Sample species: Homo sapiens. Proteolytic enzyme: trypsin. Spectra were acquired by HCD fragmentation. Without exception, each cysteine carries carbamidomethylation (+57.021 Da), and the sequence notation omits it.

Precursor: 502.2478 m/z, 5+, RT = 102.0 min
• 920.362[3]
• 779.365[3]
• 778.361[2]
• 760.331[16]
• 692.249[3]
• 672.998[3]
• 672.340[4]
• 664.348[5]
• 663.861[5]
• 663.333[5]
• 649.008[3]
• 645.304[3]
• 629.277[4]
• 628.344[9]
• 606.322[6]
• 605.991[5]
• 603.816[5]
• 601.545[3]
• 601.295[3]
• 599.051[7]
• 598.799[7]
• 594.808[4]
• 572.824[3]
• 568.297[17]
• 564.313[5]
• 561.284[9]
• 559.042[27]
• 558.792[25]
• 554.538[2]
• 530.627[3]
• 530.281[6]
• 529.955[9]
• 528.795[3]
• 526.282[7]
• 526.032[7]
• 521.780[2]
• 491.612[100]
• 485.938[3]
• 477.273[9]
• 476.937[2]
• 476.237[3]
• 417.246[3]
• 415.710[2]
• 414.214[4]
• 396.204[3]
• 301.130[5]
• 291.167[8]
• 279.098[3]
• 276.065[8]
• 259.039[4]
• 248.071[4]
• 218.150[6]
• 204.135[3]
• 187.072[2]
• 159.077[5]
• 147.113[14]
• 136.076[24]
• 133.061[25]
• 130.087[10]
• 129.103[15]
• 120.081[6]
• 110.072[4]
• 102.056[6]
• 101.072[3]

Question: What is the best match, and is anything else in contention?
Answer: DCMRELDDTRASREEILAQAK - 99%

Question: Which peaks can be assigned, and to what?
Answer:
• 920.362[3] b7
• 779.365[3] unknown
• 778.361[2] unknown
• 760.331[16] unknown
• 692.249[3] b5
• 672.998[3] unknown
• 672.340[4] unknown
• 664.348[5] unknown
• 663.861[5] unknown
• 663.333[5] unknown
• 649.008[3] y17 3+
• 645.304[3] unknown
• 629.277[4] unknown
• 628.344[9] unknown
• 606.322[6] y16 3+ isotope
• 605.991[5] y16 3+
• 603.816[5] unknown
• 601.545[3] unknown
• 601.295[3] unknown
• 599.051[7] unknown
• 598.799[7] unknown
• 594.808[4] unknown
• 572.824[3] y10 2+
• 568.297[17] y15 3+
• 564.313[5] y10-NH3 2+
• 561.284[9] unknown
• 559.042[27] unknown
• 558.792[25] unknown
• 554.538[2] unknown
• 530.627[3] unknown
• 530.281[6] internal MREL
• 529.955[9] y14 3+
• 528.795[3] unknown
• 526.282[7] unknown
• 526.032[7] unknown
• 521.780[2] unknown
• 491.612[100] y13 3+
• 485.938[3] unknown
• 477.273[9] unknown
• 476.937[2] unknown
• 476.237[3] unknown
• 417.246[3] y4
• 415.710[2] unknown
• 414.214[4] unknown
• 396.204[3] unknown
• 301.130[5] unknown
• 291.167[8] unknown
• 279.098[3] unknown
• 276.065[8] b2
• 259.039[4] unknown
• 248.071[4] a2
• 218.150[6] y2
• 204.135[3] unknown
• 187.072[2] unknown
• 159.077[5] unknown
• 147.113[14] y1
• 136.076[24] unknown
• 133.061[25] unknown
• 130.087[10] y1-NH3
• 129.103[15] y1-H2O
• 120.081[6] unknown
• 110.072[4] unknown
• 102.056[6] immonium E
• 101.072[3] immonium Q

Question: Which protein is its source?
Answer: Myosin-9 (MYH9, P35579), residues 1649 to 1669.

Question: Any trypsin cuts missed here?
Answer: The number of missed sites is 3: after R4, R10 and R13.

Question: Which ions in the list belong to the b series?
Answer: b2, b5 and b7.